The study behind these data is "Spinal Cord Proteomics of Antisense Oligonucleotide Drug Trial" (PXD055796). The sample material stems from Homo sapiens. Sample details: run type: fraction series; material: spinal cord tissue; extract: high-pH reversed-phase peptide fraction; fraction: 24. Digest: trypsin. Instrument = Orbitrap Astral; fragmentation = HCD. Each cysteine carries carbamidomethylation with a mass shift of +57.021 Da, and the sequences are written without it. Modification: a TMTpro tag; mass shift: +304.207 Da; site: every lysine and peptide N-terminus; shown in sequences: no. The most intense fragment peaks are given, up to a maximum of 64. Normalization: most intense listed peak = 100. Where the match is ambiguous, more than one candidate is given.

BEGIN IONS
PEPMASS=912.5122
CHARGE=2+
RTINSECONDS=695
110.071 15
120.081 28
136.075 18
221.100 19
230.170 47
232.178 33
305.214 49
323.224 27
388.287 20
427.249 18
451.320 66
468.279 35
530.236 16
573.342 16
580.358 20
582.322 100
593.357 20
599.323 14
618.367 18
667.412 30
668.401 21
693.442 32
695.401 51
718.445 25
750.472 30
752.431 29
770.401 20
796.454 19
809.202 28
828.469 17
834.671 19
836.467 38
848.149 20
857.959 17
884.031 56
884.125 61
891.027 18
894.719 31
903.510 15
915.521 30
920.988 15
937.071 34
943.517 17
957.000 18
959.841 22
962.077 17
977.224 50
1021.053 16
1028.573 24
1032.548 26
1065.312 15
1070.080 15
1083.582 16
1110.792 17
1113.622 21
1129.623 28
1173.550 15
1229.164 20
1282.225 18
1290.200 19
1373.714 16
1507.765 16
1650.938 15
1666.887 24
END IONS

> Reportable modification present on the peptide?
None.

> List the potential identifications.
YNITFMGLEK
Confidence: 0.99

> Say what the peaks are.
120.081 (imm. F), 136.075 (imm. Y), 305.214 (cleaved tag), 451.320 (y(1)), 468.279 (b(1)), 580.358 (y(2)), 582.322 (b(2)), 667.412 (a(3)), 693.442 (y(3)), 695.401 (b(3)), 750.472 (y(4)), 796.454 (b(4)), 903.510 (prec-H2O(2+)), 915.521 (a(5)), 943.517 (b(5)), 1028.573 (y(6)), 1129.623 (y(7)), 1373.714 (b(9))